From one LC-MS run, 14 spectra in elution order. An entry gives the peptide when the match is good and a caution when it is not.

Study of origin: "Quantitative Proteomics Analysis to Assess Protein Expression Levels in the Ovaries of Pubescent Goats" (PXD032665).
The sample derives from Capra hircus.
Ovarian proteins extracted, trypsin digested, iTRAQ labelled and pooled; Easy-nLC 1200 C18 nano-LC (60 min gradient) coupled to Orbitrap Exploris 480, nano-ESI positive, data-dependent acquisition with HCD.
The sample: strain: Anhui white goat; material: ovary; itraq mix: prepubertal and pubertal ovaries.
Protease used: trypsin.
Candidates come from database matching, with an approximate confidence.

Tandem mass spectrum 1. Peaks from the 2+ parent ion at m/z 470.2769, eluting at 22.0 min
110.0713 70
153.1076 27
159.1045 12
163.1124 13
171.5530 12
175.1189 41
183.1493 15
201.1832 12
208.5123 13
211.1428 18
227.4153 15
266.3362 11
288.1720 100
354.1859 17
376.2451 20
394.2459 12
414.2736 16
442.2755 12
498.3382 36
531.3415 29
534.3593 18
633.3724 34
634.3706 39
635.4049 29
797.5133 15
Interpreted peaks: none made
Best candidate: no peptide assigned

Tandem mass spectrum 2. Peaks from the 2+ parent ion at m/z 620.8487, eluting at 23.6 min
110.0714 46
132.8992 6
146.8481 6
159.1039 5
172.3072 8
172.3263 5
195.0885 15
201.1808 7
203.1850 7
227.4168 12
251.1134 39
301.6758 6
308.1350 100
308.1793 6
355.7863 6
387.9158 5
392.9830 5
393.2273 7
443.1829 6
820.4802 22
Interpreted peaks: b3 = 308.1350, Imm-H = 110.0714, b2 = 251.1134, y5 = 820.4802, internal-HG = 195.0885
Best candidate: [Acetyl]-AHGIPSQGK[iTRAQ8plex]
Assignment confidence: 30%

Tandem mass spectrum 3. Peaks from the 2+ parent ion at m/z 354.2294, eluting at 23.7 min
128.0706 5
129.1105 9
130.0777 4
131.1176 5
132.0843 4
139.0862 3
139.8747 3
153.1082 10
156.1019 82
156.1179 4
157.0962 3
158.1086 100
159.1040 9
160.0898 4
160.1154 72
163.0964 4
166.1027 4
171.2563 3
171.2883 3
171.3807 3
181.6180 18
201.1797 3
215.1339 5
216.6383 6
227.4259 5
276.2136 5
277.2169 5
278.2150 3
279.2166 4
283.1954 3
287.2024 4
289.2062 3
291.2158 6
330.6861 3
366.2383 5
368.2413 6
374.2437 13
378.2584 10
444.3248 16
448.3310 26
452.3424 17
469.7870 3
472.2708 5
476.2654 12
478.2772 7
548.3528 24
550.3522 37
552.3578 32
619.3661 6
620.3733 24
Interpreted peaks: none made
Best candidate: unknown

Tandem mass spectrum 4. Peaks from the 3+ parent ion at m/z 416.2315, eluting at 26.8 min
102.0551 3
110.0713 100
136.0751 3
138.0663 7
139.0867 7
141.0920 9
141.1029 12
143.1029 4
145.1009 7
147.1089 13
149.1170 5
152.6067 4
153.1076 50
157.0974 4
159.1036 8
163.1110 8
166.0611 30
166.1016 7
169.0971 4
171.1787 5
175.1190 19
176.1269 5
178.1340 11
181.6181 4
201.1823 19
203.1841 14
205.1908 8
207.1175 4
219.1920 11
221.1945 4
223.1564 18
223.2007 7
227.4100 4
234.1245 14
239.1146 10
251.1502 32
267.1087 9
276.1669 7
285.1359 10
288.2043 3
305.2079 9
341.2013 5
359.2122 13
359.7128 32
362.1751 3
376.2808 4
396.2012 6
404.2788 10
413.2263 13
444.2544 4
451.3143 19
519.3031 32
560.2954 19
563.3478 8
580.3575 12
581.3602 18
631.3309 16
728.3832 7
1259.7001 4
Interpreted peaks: Imm-H = 110.0713, b2 = 519.3031, y1 = 175.1190, y4 = 560.2954, y5 = 631.3309, y3 = 413.2263, b1 = 404.2788, y2 = 276.1669, y6 = 728.3832, y3-NH3 = 396.2012, y3++ = 207.1175
Best candidate: [iTRAQ8plex]-VDPAFHTR
Assignment confidence: 98%
Share of listed intensity explained: 32%
Stretches of unproven order: none

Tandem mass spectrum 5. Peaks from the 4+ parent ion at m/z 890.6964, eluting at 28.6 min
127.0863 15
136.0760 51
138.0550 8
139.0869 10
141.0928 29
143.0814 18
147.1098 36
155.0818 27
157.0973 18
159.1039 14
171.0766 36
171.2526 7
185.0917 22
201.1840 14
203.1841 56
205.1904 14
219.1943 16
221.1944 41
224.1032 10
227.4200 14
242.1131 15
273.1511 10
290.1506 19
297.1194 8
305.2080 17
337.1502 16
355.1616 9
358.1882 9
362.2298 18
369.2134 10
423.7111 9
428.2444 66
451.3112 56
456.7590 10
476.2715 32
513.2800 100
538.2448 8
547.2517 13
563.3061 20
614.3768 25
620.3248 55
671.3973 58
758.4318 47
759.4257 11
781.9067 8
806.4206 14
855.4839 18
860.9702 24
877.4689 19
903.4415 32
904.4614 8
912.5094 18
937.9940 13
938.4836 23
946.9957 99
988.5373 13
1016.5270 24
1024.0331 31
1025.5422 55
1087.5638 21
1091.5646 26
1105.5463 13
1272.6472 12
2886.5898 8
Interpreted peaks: none made
Best candidate: no reliable match

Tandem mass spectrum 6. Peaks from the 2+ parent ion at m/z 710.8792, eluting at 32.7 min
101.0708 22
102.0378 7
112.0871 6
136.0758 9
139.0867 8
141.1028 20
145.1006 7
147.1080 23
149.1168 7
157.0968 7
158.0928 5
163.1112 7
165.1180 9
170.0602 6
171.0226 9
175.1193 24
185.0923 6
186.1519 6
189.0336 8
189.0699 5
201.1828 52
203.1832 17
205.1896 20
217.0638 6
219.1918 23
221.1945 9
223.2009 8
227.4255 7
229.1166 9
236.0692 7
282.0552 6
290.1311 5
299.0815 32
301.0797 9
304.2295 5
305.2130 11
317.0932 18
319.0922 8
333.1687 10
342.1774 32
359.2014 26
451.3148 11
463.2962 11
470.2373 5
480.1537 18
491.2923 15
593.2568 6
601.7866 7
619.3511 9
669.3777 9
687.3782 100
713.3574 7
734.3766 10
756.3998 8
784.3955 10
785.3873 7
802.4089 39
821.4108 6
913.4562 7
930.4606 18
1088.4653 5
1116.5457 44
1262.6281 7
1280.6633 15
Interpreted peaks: y5 = 687.3782, y6 = 802.4089, y1 = 175.1193, Imm-Q = 101.0708, y7 = 930.4606, b1 = 491.2923, whole tag = 305.2130, a1 = 463.2962, y6-H2O = 784.3955, b3 = 734.3766, y5-H2O = 669.3777, b2 = 619.3511, y7-NH3 = 913.4562, y6-NH3 = 785.3873, Imm-R-NH3 = 112.0871, y1-NH3 = 158.0928
Best candidate: [iTRAQ8plex]-WQDELNRR
Assignment confidence: 35%

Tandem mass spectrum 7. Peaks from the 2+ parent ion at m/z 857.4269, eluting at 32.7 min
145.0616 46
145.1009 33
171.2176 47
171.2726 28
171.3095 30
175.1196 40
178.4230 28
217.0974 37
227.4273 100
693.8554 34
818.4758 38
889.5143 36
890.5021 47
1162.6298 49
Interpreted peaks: none made
Best candidate: no confident match

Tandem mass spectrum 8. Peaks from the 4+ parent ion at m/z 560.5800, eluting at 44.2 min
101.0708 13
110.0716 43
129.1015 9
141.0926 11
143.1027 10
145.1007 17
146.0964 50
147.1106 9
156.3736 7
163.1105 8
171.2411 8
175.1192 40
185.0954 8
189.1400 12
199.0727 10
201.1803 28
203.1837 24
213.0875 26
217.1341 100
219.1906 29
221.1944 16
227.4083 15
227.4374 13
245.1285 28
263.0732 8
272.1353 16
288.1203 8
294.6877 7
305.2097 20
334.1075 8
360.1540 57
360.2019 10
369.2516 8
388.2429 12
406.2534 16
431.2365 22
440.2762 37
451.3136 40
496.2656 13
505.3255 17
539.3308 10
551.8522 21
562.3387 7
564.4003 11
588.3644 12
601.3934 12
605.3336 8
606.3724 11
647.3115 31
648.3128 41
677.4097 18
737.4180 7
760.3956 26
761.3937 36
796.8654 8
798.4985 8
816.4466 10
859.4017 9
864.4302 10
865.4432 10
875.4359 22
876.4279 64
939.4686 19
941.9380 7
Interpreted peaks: none made
Best candidate: none found

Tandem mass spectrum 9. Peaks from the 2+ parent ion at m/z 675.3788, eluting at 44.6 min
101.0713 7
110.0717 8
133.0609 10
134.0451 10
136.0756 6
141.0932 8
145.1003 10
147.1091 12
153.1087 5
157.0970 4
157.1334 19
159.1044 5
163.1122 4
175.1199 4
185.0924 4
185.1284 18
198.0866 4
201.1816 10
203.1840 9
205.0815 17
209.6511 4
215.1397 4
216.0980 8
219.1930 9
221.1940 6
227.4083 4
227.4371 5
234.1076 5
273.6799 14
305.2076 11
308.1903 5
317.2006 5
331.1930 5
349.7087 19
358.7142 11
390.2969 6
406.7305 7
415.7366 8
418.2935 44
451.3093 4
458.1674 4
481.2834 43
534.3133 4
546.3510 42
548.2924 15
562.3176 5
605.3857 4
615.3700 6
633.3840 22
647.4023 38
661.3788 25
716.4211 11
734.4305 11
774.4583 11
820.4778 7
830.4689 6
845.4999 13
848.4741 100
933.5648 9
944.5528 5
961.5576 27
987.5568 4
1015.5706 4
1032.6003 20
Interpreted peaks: b5 = 848.4741, b1 = 418.2935, b2 = 546.3510, b6 = 961.5576, b3 = 633.3840, b7 = 1032.6003, internal-LA-CO = 157.1334, internal-LA = 185.1284, y2 = 205.0815, b4-H2O = 716.4211, b4 = 734.4305, y1 = 134.0451, a6 = 933.5648, internal-QS = 216.0980, a5 = 820.4778, Imm-Q = 101.0713, b3-H2O = 615.3700, a1 = 390.2969, b5-H2O = 830.4689, b7-NH3 = 1015.5706, a3 = 605.3857, internal-QS-H2O = 198.0866
Best candidate: [iTRAQ8plex]-LQSTNLALAD
Assignment confidence: 99%
Share of listed intensity explained: 51%
Stretches of unproven order: none

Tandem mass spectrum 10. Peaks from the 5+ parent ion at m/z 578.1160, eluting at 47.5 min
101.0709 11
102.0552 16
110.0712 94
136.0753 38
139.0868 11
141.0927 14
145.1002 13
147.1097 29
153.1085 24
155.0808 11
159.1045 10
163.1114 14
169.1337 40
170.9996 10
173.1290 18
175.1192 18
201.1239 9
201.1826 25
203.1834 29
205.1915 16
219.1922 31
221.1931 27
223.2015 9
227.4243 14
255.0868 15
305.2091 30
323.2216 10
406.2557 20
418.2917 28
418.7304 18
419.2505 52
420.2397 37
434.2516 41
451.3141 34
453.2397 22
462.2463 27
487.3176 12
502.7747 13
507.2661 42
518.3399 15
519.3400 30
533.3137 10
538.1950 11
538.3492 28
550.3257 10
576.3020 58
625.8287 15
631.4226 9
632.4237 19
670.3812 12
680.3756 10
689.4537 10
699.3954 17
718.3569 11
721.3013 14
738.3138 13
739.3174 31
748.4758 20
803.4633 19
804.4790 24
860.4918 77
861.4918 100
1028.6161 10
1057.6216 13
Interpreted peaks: Imm-H = 110.0712, b8++ = 576.3020, b1 = 434.2516, y1 = 451.3141, whole tag = 305.2091, y2 = 538.3492, b6++ = 462.2463, b6-H2O++ = 453.2397, a1 = 406.2557, y4 = 748.4758, b5++ = 418.7304, b4 = 699.3954, Imm-E = 102.0552, b9++ = 625.8287, b7-H2O++ = 502.7747, Imm-Q = 101.0709
Best candidate: [iTRAQ8plex]-EPPAHSVEVFTFDLHQPLSK[iTRAQ8plex]
Assignment confidence: 90%
Share of listed intensity explained: 31%
Protein's organism: Capra hircus
Stretches of unproven order: P2-A4, V7-E8, F10-Q16, P17-L18

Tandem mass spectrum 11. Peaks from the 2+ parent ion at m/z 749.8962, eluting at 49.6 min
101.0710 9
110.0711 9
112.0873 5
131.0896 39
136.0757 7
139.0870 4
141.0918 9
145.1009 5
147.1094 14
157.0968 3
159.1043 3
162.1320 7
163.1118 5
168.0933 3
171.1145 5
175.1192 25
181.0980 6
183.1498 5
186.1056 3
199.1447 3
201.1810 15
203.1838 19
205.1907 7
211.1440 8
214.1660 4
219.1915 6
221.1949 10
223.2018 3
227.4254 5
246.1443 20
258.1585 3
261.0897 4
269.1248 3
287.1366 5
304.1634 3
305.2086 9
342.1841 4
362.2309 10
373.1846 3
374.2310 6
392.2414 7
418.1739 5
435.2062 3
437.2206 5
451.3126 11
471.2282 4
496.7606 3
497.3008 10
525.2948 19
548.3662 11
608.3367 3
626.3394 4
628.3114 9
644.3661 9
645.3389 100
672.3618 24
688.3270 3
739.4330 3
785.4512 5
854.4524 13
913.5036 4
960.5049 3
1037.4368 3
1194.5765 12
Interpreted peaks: y5 = 645.3389, y1 = 175.1192, b5 = 854.4524, y5-NH3 = 628.3114, b1 = 392.2414, y2-NH3 = 287.1366, y3-NH3 = 418.1739, Imm-R-NH3 = 112.0873, y7++ = 437.2206, b3 = 626.3394, internal-PLM = 342.1841, internal-PLME = 471.2282, y3 = 435.2062, y2 = 304.1634, b3-H2O = 608.3367, b4 = 739.4330
Best candidate: [iTRAQ8plex]-SFSLDPLMER
Assignment confidence: 90%
Share of listed intensity explained: 34%
Protein's organism: Capra hircus
Stretches of unproven order: F2-S3, P6-L7

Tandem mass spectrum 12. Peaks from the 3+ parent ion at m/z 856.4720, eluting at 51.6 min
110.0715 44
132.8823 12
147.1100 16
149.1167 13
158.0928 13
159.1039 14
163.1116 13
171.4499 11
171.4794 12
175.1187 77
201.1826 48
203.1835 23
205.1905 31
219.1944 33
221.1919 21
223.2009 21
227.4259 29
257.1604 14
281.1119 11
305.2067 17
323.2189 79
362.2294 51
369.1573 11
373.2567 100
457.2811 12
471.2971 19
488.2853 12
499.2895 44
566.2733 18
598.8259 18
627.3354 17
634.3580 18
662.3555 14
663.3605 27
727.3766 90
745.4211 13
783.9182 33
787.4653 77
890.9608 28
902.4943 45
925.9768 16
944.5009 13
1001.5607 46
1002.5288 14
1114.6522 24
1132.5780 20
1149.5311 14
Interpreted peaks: none made
Best candidate: no confident match

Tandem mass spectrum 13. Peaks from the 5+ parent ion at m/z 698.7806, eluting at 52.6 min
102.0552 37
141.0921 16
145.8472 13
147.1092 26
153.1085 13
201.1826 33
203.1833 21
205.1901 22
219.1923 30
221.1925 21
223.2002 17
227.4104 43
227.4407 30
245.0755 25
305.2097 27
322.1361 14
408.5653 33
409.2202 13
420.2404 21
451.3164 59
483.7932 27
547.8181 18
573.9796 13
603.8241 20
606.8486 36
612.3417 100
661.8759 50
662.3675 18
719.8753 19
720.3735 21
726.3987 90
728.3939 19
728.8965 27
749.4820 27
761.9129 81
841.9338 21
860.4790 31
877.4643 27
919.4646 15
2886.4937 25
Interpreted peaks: b5++ = 612.3417, b7++ = 726.3987, b8++ = 761.9129, b6++ = 661.8759, Imm-E = 102.0552, y7++ = 606.8486, b10-NH3++ = 860.4790, b3++ = 483.7932, whole tag = 305.2097, y12++ = 877.4643, y9++ iso1 = 728.8965, b1 = 420.2404, y9-NH3++ iso1 = 720.3735, b5-NH3++ = 603.8241, y9-NH3++ = 719.8753, y9++ = 728.3939, b4++ = 547.8181, y3 = 409.2202
Best candidate: [iTRAQ8plex]-DK[iTRAQ8plex]NQEVEALTANIQDLK[iTRAQ8plex]EEYAR
Assignment confidence: 99%
Share of listed intensity explained: 55%
Protein's organism: Capra hircus
Stretches of unproven order: K2-N3, L9-T10, A11-I13, Q14-D15, L16-E19, Y20-R22

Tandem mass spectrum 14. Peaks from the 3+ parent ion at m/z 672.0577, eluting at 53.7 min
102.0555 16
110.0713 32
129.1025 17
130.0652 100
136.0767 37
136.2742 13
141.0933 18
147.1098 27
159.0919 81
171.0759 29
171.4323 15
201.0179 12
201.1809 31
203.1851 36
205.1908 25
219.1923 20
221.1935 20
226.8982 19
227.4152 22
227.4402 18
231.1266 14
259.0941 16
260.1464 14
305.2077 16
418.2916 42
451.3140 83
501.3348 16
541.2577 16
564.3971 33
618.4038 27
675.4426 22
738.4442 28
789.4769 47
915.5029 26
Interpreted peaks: none made
Best candidate: unknown